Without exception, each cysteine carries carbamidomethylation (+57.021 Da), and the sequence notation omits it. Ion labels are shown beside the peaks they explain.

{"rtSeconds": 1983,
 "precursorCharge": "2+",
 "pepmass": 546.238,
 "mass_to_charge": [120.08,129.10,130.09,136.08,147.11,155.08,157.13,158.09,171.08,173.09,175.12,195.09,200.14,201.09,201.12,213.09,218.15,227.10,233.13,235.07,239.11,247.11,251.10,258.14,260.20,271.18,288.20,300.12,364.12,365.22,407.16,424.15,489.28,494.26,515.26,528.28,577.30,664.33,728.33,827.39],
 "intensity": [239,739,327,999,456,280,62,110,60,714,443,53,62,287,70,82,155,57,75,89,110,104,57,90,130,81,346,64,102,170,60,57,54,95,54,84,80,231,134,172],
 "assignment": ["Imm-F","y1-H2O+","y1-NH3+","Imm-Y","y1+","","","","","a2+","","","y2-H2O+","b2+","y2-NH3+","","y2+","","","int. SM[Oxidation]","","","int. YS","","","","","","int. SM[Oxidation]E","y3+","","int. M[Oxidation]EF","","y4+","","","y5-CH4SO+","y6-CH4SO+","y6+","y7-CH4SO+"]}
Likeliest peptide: AEYSM[Oxidation]EFAK
Estimated probability: 0.99
Other possibilities: none
Molecular formula: C48H70N10O17S
Theoretical neutral mass: 1090.4641 Da
Explained intensity: 69%
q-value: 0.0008
Source protein: Elongation factor G 2 (fusA2, Q73NV3)
Residues: 662-670
Protein's organism: Treponema denticola
Observed mass: 1090.461 Da

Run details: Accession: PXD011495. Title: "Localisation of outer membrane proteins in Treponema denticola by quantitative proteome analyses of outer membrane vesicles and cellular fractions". The biological source of the sample is Treponema denticola ATCC 35405. Conditions of this sample: strain: ATCC 35405. The protein sample was treated with trypsin for digestion. The experiment used Q Exactive as its mass spectrometer.